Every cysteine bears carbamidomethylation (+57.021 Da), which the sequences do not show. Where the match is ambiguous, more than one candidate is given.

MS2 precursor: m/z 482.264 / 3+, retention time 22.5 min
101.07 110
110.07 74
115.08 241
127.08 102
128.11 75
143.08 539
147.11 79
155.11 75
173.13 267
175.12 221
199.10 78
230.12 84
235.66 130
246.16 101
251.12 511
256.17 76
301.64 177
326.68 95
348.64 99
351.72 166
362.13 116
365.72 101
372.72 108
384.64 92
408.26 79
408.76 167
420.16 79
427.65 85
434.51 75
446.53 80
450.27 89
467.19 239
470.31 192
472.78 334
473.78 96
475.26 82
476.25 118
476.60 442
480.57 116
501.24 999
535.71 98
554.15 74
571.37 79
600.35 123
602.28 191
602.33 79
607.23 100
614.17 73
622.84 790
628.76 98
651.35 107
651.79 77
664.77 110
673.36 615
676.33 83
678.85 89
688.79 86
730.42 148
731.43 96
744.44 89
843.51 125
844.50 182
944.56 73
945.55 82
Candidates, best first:
  VTLRPYLTPNDR [0.90]
Modifications: none; Chemical formula: C64H105N19O19; Calculated monoisotopic mass: 1443.7834 Da; Intensity explained: 44%; Bonds covered: 7 of 11; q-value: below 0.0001; Source protein: Aminopeptidase N (ANPEP, P15144); Taxon: Homo sapiens; Neutral mass: 1443.770 Da
Interpreted peaks: 173.13 [a2] | 175.12 [y1] | 235.66 [b4^2] | 251.12 [y4^2] | 365.72 [b6^2] | 470.31 [b4] | 472.78 [b8^2] | 501.24 [y4] | 602.28 [y5] | 622.84 [y10^2] | 673.36 [y11^2] | 730.42 [b6] | 843.51 [b7] | 944.56 [b8]

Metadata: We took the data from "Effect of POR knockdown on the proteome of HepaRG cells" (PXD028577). The sample is from Homo sapiens. The sample: strain: HepaRG; material: differentiated HepaRG cells. The proteins had been digested by trypsin. Which instrument? 6550 iFunnel Q-TOF LC/MS.